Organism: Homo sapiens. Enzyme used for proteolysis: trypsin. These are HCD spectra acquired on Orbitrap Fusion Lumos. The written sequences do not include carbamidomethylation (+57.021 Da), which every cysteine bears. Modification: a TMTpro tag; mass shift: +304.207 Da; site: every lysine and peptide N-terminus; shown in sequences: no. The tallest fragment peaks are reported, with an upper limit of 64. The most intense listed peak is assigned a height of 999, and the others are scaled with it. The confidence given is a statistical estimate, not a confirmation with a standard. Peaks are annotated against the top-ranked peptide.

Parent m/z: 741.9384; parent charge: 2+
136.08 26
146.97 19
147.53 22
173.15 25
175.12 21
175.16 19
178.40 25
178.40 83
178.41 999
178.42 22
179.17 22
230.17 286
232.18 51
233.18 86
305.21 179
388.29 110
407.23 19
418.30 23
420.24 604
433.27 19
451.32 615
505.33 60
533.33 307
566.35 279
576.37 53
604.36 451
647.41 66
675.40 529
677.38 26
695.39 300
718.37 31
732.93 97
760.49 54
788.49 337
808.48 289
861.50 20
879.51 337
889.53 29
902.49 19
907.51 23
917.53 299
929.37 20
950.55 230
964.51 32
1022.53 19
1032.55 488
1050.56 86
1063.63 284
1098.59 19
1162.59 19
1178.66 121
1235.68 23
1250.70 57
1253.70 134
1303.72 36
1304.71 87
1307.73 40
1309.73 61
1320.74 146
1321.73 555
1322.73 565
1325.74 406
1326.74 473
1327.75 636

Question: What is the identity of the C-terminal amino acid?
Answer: K = lysine.

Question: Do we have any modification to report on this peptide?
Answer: No modification to report.

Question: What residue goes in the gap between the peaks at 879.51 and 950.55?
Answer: A gap of 71.04 fits alanine (A), residue mass 71.04.

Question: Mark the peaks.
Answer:
y1 451.32
y2 566.35
y3 695.39
y4 808.48
y5 879.51
y6 950.55
y7 1063.63
b1 420.24
b2 533.33
b3 604.36
b4 675.40
b5 788.49
b6 917.53
b7 1032.55
y3-H2O 677.38
y5-H2O 861.50
a2 505.33
a3 576.37
a4 647.41
a5 760.49
a6 889.53
prec-H2O++ 732.93
tag ion 305.21

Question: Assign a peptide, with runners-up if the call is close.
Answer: DLAALEDK
Chance of being right: 99%

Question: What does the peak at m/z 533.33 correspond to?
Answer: The signal at m/z 533.33 corresponds to b2, namely the first 2 residues (DL), charge 1+.

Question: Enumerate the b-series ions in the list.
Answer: b1, b2, b3, b4, b5, b6 and b7.

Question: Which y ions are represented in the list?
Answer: y1, y2, y3, y4, y5, y6 and y7.